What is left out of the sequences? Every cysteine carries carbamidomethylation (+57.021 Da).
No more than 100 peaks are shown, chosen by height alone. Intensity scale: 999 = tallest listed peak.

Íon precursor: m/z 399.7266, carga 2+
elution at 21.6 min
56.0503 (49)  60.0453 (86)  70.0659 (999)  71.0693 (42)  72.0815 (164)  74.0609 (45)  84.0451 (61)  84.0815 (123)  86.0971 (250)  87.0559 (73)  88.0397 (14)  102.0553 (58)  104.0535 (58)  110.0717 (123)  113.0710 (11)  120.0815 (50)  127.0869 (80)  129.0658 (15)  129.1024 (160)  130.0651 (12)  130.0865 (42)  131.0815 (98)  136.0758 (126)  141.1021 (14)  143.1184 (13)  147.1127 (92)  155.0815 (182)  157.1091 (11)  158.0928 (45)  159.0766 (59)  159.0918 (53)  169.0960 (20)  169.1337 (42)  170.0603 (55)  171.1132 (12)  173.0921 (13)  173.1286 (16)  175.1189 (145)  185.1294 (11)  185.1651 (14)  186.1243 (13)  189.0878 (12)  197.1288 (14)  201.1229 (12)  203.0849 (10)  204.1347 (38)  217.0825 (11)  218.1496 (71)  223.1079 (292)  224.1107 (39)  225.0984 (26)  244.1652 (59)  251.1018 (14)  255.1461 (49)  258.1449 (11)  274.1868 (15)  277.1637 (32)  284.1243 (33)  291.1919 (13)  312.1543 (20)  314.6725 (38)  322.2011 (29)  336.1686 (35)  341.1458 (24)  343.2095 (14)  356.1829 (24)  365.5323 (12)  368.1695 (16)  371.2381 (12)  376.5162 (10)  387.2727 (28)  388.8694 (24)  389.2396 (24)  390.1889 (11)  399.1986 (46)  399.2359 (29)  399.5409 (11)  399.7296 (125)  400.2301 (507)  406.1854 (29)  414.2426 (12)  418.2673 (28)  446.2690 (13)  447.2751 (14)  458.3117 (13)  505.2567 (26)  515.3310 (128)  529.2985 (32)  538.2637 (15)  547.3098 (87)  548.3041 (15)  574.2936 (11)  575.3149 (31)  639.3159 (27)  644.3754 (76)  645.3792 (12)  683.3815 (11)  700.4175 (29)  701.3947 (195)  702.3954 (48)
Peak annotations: 70.0659 = immonium P; 71.0693 = immonium P M+1; 72.0815 = immonium V; 84.0451 = immonium E-18; 86.0971 = immonium L/I; 102.0553 = immonium E; 127.0869 = a2; 129.0658 = int GA; 155.0815 = b2; 157.1091 = y1-18; 158.0928 = y1-17; 175.1189 = y1; 185.1294 = int AI; 274.1868 = y2; 284.1243 = b3; 341.1458 = b4; 387.2727 = y3; 399.7296 = precursor^2+; 458.3117 = y4; 515.3310 = y5; 644.3754 = y6; 645.3792 = y6 M+1; 683.3815 = y7-18; 701.3947 = y7; 702.3954 = y7 M+1
Suggested sequence: PGEGAIVR (0.99)
PTMs: none
Molecular formula: C34H59N11O11
Mass error: -1.1 ppm
Share of listed intensity explained: 45%
Protein match: FAD-dependent oxidoreductase (F7D13_12695, A0ABX6ELN0)
Location: 432-439
Precursor neutral mass: 797.439 Da
Order not fixed by the main ion series: none

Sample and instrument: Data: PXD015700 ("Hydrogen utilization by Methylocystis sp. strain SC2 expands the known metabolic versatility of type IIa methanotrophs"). Taxonomy: Methylocystis hydrogenophila. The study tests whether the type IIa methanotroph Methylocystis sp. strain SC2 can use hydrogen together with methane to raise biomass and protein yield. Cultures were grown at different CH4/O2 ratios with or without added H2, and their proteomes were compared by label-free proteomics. Experimental condition: strain: SC2; material: cells. The proteins had been digested by trypsin. Instrument of acquisition: Q Exactive.